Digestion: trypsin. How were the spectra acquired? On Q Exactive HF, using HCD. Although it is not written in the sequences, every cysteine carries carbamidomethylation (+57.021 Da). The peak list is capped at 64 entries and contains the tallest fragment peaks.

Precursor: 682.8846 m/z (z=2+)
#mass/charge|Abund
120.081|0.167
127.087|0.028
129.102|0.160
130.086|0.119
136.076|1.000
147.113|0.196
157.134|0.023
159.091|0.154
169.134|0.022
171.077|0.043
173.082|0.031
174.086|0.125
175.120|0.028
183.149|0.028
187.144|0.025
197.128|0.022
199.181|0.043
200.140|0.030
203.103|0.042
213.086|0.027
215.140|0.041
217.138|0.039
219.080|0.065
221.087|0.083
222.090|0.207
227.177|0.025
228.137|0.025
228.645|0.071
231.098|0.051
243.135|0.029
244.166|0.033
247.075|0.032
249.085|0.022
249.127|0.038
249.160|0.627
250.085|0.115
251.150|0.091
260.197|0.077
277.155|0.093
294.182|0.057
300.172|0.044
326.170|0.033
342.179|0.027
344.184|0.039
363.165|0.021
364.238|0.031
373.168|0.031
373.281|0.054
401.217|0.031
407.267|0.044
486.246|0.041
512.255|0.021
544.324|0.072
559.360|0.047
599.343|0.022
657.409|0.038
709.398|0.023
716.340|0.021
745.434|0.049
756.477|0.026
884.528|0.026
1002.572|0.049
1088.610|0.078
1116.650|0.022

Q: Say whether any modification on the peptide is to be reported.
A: The answer is no.

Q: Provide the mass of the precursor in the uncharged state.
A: Using (m/z − 1.00728) × 2, the mass is 1363.755 Da.

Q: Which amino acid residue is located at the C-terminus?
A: Lysine [K].

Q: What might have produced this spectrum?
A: YIETLWWLLK (0.99)

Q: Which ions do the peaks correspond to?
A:
- 129.102: y1-H2O
- 130.086: y1-NH3
- 136.076: immonium Y
- 147.113: y1
- 159.091: immonium W
- 187.144: internal TL-CO
- 197.128: internal TL-H2O
- 199.181: internal LL-CO
- 203.103: internal ET-CO
- 213.086: internal ET-H2O
- 215.140: internal TL
- 227.177: internal LL
- 231.098: internal ET
- 243.135: internal IE
- 249.160: a2
- 260.197: y2
- 277.155: b2
- 300.172: internal LW
- 326.170: internal IET-H2O
- 344.184: internal IET
- 373.168: internal WW
- 373.281: y3
- 401.217: internal TLW
- 486.246: internal LWW
- 559.360: y4
- 745.434: y5
- 1088.610: y8

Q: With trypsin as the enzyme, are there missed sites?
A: It has none.

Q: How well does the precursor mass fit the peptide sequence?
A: Theoretical m/z 682.8843; mass error +0.5 ppm.